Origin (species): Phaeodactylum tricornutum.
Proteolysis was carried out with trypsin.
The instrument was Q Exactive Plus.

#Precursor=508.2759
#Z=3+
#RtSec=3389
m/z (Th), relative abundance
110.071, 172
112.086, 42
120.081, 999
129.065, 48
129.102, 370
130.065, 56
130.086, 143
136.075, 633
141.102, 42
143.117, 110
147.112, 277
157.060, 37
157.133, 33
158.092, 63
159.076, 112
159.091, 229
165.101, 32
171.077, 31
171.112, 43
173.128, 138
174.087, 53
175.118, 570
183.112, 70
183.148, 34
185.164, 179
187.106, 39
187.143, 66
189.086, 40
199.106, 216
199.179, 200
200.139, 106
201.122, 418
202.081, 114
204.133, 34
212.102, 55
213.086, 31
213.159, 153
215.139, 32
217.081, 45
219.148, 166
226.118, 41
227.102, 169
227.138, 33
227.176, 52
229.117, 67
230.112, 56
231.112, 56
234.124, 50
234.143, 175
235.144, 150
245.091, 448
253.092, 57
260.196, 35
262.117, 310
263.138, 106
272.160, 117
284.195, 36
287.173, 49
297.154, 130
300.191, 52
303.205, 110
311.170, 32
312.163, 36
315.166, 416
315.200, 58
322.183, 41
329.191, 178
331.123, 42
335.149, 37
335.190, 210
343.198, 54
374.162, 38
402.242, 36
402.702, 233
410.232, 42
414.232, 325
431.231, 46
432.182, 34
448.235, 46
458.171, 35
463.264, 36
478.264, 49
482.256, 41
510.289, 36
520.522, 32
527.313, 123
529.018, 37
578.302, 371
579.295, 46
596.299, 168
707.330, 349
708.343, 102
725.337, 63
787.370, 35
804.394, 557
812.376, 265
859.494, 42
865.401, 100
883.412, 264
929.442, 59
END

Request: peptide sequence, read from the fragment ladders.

Precursor neutral mass is 1521.806 Da (m/z 508.2759, charge state 3+).

y series from the C-terminal end, starting value H2O + H+ (19.018):
y1 147.112: +128.094 = K
y2 234.143: +87.031 = S
y3 335.190: +101.047 = T
y4 482.256: +147.066 = F
y5 596.299: +114.043 = N
y6 725.337: +129.038 = E
y7 812.376: +87.039 = S
y8 883.412: +71.036 = A
Whole peptide (MH+) minus the last y ion: 639.40 = a stretch of undetermined residues

b ladder from the N-terminus, baseline proton = 1.007:
b2 202.081: +201.074 = tentatively N + S, order unknown
b3 315.166: +113.085 = L/I
b4 414.232: +99.066 = V
b5 527.313: +113.081 = L/I

From b 527.313, y 883.412 and the neutral mass: 113.10 = L/I

These singly charged ions give only part of the sequence: [201.074 Da]LVLLASENFTSK. L stands for leucine or isoleucine, which have the same mass.

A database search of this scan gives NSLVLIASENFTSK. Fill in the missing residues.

NS weighs 201.075, for the gap of 201.074.
Calculated mass 1521.804 Da; observed 1521.806 Da.

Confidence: very high
Matched peaks: 120.081 = F immonium; 129.102 = y1-H2O; 130.086 = y1-NH3; 147.112 = y1; 159.091 = y3-H2O^2+; 174.087 = a2; 202.081 = b2; 234.143 = y2; 272.160 = int IAS; 287.173 = a3; 297.154 = b3-H2O; 300.191 = int SLV; 315.166 = b3; 331.123 = int SEN; 335.190 = y3; 414.232 = b4; 482.256 = y4; 510.289 = b5-NH3; 527.313 = b5; 596.299 = y5; 707.330 = y6-H2O; 725.337 = y6; 812.376 = y7; 865.401 = y8-H2O; 883.412 = y8